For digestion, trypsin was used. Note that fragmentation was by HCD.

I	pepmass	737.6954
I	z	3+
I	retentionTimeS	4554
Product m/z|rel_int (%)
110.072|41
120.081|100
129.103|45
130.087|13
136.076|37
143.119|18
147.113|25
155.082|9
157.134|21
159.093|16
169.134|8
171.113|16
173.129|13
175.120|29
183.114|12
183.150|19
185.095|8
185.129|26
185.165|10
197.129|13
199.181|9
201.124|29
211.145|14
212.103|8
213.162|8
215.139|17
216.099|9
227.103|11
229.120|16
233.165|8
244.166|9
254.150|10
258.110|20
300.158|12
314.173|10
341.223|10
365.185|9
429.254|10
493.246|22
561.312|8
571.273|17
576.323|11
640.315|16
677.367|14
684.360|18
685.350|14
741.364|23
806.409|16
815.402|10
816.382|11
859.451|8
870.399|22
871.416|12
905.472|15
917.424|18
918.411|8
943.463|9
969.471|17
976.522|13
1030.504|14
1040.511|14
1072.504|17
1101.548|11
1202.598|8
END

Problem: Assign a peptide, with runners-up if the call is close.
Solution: IAEAADLMQEVAVETFGAM[Oxidation]AK, 99%

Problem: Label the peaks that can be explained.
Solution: imm(F) at 120.081; y1-18 at 129.103; y1-17 at 130.087; y1 at 147.113; a2 at 157.134; b2 at 185.129; y2-17 at 201.124; int. AAD at 258.110; int. ADL at 300.158; b3 at 314.173; y3 at 365.185; y5 at 493.246; b6 at 571.273; y6 at 640.315; y7-64 at 677.367; b7 at 684.360; y7 at 741.364; y8-64 at 806.409; b8 at 815.402; y8 at 870.399; y9-64 at 905.472; b9 at 943.463; y9 at 969.471; y10 at 1040.511; b10 at 1072.504

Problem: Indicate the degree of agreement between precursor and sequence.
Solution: By calculation the m/z is 737.6939, which means an error of +2.0 ppm.

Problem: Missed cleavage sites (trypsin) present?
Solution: None were missed.

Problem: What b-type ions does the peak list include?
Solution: b2, b3, b6, b7, b8, b9 and b10.

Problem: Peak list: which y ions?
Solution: y1, y3, y5, y6, y7, y8, y9 and y10.